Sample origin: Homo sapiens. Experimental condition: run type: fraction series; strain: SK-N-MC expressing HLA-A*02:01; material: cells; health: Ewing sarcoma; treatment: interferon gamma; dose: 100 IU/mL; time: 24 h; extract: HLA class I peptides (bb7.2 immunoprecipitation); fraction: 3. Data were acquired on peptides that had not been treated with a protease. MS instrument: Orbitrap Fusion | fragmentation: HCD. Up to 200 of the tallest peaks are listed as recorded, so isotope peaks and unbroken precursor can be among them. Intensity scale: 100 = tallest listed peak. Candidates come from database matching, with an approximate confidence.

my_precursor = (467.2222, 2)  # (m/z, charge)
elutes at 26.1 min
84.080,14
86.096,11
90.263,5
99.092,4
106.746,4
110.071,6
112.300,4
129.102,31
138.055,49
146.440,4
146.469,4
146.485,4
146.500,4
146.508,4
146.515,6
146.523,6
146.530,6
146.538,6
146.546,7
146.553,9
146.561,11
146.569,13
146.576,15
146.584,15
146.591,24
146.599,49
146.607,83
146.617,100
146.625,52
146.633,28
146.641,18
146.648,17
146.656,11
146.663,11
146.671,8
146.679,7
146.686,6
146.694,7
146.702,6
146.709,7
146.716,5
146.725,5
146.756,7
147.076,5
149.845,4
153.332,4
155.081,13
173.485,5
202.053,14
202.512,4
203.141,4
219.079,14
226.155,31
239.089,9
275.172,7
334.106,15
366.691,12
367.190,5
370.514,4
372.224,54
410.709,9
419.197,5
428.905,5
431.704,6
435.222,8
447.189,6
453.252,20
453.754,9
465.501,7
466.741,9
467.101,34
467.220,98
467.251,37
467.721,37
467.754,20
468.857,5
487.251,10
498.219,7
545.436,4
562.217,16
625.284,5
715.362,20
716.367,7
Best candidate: AM[Oxidation]DLDPKGA
Estimated probability: 99%
Molecular formula: C38H64N10O15S; Precursor error: +2.7 ppm; Explained intensity: 27%; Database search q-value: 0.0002; Order taken from the database: G8-A9
Labelled peaks:
immonium K-17 84.080
immonium L/I 86.096
y2 147.076
b2-64 155.081
b2 219.079
y3 275.172
b3 334.106
y4 372.224
a4 419.197
y8^2+ 431.704
parent-64^2+ 435.222
b4 447.189
parent^2+ 467.220
parent^2+ 13C 467.721
y5 487.251
b5-64 498.219
b5 562.217
y7 715.362
y7 13C 716.367